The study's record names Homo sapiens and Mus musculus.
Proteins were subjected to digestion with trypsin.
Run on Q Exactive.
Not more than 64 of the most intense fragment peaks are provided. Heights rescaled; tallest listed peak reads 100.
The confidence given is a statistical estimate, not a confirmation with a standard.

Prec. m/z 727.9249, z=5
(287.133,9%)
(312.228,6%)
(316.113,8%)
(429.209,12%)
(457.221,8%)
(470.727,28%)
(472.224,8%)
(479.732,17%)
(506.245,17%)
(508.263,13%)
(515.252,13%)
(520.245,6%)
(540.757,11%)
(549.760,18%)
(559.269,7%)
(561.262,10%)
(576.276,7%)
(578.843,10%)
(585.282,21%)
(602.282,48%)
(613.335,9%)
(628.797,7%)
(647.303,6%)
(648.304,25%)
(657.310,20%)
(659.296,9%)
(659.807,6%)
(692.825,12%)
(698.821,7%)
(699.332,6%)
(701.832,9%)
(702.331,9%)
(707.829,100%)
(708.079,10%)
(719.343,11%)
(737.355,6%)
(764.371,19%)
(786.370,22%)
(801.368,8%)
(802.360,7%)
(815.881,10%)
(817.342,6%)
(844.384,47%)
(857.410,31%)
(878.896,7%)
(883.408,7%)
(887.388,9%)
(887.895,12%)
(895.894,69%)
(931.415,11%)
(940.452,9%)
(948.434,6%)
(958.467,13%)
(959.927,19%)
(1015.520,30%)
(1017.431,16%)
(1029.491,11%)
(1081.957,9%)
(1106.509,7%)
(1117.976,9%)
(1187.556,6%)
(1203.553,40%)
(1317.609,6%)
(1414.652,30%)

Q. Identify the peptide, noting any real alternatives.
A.
1) SSERTPGAATASASGAAEDGACGCLPNPGTFEECHRK (prob. 0.99)

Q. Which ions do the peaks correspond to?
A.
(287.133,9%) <internal-ASGA>
(312.228,6%) <?>
(316.113,8%) <internal-AED>
(429.209,12%) <b9++>
(457.221,8%) <?>
(470.727,28%) <b10-H2O++>
(472.224,8%) <y12+++>
(479.732,17%) <b10++>
(506.245,17%) <b11-H2O++>
(508.263,13%) <?>
(515.252,13%) <b11++>
(520.245,6%) <?>
(540.757,11%) <?>
(549.760,18%) <b12-H2O++>
(559.269,7%) <?>
(561.262,10%) <b5+>
(576.276,7%) <?>
(578.843,10%) <?>
(585.282,21%) <b13-H2O++>
(602.282,48%) <y10++>
(613.335,9%) <?>
(628.797,7%) <b14-H2O++>
(647.303,6%) <?>
(648.304,25%) <?>
(657.310,20%) <b15-H2O++>
(659.296,9%) <y11++>
(659.807,6%) <?>
(692.825,12%) <b16-H2O++>
(698.821,7%) <y12-H2O++>
(699.332,6%) <?>
(701.832,9%) <b16++>
(702.331,9%) <b16++ M+1>
(707.829,100%) <y12++>
(708.079,10%) <?>
(719.343,11%) <?>
(737.355,6%) <b17++>
(764.371,19%) <y13++>
(786.370,22%) <b8+>
(801.368,8%) <y6+>
(802.360,7%) <?>
(815.881,10%) <y14++>
(817.342,6%) <?>
(844.384,47%) <y15++>
(857.410,31%) <b9+>
(878.896,7%) <b20-H2O++>
(883.408,7%) <?>
(887.388,9%) <y16-NH3++>
(887.895,12%) <b20++>
(895.894,69%) <y16++>
(931.415,11%) <y17++>
(940.452,9%) <b10-H2O+>
(948.434,6%) <y7+>
(958.467,13%) <b10+>
(959.927,19%) <y18++>
(1015.520,30%) <?>
(1017.431,16%) <y19++>
(1029.491,11%) <b11+>
(1081.957,9%) <y20++>
(1106.509,7%) <y9+>
(1117.976,9%) <?>
(1187.556,6%) <b13+>
(1203.553,40%) <y10+>
(1317.609,6%) <y11+>
(1414.652,30%) <y12+>